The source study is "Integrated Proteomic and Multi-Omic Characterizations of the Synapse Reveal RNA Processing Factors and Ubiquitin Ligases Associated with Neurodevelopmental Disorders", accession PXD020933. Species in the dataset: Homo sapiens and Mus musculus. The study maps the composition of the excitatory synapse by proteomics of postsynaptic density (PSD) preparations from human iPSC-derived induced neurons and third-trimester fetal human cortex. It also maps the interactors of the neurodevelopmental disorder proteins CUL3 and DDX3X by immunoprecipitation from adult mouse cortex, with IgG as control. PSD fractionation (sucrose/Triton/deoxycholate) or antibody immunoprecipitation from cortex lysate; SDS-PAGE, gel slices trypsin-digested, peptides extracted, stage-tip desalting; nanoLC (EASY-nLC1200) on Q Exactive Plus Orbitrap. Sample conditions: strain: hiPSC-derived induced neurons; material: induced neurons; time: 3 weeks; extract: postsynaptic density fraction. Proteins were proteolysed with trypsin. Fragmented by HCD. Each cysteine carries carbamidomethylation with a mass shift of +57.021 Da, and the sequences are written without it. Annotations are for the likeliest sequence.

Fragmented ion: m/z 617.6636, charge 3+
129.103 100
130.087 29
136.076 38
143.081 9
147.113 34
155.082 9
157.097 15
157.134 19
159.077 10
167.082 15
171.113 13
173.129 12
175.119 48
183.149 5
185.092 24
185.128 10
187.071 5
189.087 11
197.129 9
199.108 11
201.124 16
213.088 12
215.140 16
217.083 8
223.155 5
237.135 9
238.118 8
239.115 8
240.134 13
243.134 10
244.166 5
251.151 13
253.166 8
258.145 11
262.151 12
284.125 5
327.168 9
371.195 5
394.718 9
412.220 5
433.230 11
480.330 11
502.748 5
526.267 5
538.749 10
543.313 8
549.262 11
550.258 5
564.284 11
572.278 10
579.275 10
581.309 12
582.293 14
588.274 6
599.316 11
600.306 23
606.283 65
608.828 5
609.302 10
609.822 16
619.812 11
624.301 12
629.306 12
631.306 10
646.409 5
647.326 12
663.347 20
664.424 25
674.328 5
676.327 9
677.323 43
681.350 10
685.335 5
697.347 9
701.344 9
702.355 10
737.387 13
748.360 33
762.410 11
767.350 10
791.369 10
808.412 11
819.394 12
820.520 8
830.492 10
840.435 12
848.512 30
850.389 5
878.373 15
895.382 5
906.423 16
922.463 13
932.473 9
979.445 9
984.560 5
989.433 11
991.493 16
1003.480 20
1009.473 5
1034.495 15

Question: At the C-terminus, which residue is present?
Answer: That is arginine (R).

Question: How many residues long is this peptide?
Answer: Length: 19 residues.

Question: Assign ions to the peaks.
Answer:
ion	m/z
y1 +R	175.119
y2 +S	262.151
y5 +GTE	549.262
y6 +G	606.283
y7 +A	677.323
y8 +A	748.360
y9 +A	819.394
y10 +S	906.423
y11 +P	1003.480
b4	480.330
y6-H2O	588.274
b2-NH3	253.166
b6-H2O	646.409
b8-H2O	830.492
b11-H2O²⁺	543.313
internal PSAA	327.168

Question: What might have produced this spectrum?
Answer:
* LRPLPSPSPSAAAGGTESR (very strong)

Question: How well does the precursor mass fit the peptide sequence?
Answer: Taking 617.6622 as the calculated m/z, the error equals +2.3 ppm.